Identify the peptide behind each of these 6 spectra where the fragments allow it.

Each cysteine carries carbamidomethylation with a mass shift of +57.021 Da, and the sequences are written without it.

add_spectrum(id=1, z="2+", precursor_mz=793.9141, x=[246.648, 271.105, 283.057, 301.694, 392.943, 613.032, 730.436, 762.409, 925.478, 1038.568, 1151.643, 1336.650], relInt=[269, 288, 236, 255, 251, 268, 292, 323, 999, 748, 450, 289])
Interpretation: SNSFLLYVLDYPR, fairly confident
Calculated mass: 1585.8140 Da
Backbone bonds with an ion: 4 of 12
Stretches of unproven order: S1-F4, V8-R13
Annotated peaks: 271.105 b3-H2O, 762.409 y6, 925.478 y7, 1038.568 y8, 1151.643 y9

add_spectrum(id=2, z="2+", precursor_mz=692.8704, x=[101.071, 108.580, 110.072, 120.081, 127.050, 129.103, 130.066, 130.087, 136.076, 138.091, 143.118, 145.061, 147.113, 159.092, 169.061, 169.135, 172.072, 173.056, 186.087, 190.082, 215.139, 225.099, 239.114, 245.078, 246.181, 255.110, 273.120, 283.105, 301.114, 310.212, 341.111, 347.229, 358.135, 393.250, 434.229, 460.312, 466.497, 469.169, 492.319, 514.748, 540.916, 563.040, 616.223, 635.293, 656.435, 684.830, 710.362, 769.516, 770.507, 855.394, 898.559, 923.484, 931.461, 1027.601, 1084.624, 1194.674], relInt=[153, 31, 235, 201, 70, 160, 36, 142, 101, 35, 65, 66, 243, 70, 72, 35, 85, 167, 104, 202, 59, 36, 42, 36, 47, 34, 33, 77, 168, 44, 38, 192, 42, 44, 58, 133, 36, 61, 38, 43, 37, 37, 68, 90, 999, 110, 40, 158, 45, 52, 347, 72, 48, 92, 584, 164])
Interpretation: N(deam)GQGEEIPVLTVK, confident
Calculated mass: 1383.7246 Da
Backbone bonds with an ion: 10 of 12
Stretches of unproven order: N1-G2, P8-V9
Annotated peaks: 101.071 immonium Q, 129.103 y1-H2O, 130.087 y1-NH3, 145.061 a2, 147.113 y1, 173.056 b2, 186.087 int. GQ, 215.139 int. LT, 246.181 y2, 273.120 a3, 283.105 b3-H2O, 301.114 b3, 310.212 int. IPV, 341.111 b4-NH3, 347.229 y3, 358.135 b4, 460.312 y4, 469.169 b5-H2O, 616.223 b6, 656.435 y6, 769.516 y7, 898.559 y8, 1027.601 y9, 1084.624 y10, 1194.674 y11-H2O

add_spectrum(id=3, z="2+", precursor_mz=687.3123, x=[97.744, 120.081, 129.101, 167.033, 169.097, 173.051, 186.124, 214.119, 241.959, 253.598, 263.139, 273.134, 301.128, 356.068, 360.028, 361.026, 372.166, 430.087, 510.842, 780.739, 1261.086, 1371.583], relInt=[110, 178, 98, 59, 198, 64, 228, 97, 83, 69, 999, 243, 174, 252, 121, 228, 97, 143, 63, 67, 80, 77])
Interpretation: NWATTYM(ox)INPF, tentative
Annotated peaks: 120.081 immonium F, 263.139 y2, 273.134 a2, 301.128 b2, 372.166 b3

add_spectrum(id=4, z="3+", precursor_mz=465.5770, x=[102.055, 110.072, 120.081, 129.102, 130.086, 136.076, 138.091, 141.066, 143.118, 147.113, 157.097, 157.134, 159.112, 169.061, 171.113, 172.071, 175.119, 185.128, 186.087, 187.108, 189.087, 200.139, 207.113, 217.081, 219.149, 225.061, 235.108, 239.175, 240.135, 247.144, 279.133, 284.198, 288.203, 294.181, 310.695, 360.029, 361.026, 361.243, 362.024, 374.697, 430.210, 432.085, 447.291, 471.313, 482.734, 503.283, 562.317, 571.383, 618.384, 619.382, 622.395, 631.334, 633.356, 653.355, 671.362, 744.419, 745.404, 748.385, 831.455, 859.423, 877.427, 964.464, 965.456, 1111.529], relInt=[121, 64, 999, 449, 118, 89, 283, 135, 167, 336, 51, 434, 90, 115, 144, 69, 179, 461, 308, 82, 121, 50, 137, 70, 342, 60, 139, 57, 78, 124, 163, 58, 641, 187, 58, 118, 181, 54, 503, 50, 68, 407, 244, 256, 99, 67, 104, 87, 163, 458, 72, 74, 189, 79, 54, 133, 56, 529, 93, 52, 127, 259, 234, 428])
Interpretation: IAVFSEN(deam)ADTAKK, confident
Calculated mass: 1393.7089 Da
Backbone bonds with an ion: 9 of 12
Stretches of unproven order: I1-A2, T10-K12
Annotated peaks: 102.055 immonium E, 120.081 immonium F, 129.102 y1-H2O, 130.086 y1-NH3, 147.113 y1, 157.134 a2, 185.128 b2, 284.198 b3, 374.697 y7^2, 430.210 y8-H2O^2, 447.291 y4, 482.734 y9^2, 562.317 y5, 633.356 y6, 748.385 y7, 859.423 y8-H2O, 877.427 y8, 964.464 y9, 1111.529 y10

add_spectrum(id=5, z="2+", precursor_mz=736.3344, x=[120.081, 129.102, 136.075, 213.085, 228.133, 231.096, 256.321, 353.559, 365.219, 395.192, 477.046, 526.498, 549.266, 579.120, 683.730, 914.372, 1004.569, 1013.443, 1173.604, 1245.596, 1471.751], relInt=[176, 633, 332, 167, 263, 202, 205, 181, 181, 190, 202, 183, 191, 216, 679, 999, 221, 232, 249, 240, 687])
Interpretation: ETLNVSESDSDFK via the M+1 peak, fairly confident
Calculated mass: 1469.6522 Da
Backbone bonds with an ion: 3 of 12
Stretches of unproven order: E1-T2, L3-N4, S6-K13
Annotated peaks: 120.081 immonium F, 129.102 y1-H2O, 213.085 b2-H2O, 231.096 b2, 914.372 y8, 1013.443 y9

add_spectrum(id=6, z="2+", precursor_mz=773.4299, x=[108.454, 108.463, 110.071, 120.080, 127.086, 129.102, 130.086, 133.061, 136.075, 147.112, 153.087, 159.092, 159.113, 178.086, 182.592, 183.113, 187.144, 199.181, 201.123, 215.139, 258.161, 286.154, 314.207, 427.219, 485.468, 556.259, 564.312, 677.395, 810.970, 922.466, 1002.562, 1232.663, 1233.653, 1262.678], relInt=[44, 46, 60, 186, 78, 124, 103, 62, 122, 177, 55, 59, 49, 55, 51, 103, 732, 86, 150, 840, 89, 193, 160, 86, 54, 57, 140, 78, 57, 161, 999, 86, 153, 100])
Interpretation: TLVTEPEVINW(kyn)IK, fairly confident
Calculated mass: 1544.8450 Da
Backbone bonds with an ion: 6 of 12
Stretches of unproven order: T1-L2, T4-E5, P6-V8, N10-I12
Annotated peaks: 129.102 y1-H2O, 130.086 y1-NH3, 147.112 y1, 159.092 immonium W, 183.113 int. VT-H2O, 187.144 a2, 201.123 int. VT, 215.139 b2, 314.207 b3, 427.219 int. VTEP, 564.312 y4, 677.395 y5, 1002.562 y8, 1232.663 y10

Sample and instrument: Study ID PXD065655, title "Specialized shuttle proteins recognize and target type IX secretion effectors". Material from Flavobacterium johnsoniae was analysed. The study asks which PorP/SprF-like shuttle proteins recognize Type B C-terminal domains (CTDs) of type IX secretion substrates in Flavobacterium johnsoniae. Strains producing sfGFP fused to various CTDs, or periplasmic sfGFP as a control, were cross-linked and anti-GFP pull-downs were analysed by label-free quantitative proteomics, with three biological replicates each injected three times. Digest: trypsin. The spectra were recorded on Q Exactive Plus. The peak lists were processed by MaxQuant, which moves fragments of known charge to their 1+ m/z.